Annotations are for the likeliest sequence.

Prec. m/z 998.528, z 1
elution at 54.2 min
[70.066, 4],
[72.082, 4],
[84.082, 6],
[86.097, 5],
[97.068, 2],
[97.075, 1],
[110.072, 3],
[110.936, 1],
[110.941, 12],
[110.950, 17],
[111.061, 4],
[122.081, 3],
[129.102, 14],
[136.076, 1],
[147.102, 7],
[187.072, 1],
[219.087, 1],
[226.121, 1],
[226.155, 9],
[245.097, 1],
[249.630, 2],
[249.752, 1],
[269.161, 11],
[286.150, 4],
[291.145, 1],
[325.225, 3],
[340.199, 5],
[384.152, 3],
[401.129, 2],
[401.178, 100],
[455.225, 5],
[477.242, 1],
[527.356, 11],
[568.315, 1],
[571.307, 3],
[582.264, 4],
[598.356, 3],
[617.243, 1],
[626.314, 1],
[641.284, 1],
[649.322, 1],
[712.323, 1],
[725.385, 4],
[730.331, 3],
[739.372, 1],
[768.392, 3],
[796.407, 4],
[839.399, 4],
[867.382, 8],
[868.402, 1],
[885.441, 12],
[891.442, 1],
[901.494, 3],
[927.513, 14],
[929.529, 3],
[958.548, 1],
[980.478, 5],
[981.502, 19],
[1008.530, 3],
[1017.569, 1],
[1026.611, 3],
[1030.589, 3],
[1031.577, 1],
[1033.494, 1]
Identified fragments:
- y7, 598.356
- b2 +RE, 286.150
- b3 +D, 401.178
- b7, 739.372
- parent-NH3, 981.502
- immonium P, 70.066
- immonium L/I, 86.097
Proposed peptides:
* REDPIGAGAL | probable
PTMs: none; Formula: C42H71N13O15; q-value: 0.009; Species: Homo sapiens; Residues the ladder does not order: R1-E2, P4-A7, G8-L10

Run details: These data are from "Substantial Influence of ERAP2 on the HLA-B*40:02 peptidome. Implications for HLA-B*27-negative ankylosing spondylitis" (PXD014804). The sample was taken from Homo sapiens. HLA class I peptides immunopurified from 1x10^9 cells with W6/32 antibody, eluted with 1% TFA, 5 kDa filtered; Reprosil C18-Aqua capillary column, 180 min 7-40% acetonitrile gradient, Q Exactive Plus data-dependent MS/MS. Conditions of this sample: strain: HMy2.C1R transfected with HLA-B*40:02; material: B lymphoblastoid cells; extract: HLA class I-bound peptides (W6/32 immunoaffinity, acid elution). The workflow contained no protease digestion step. Fragmentation was done with HCD.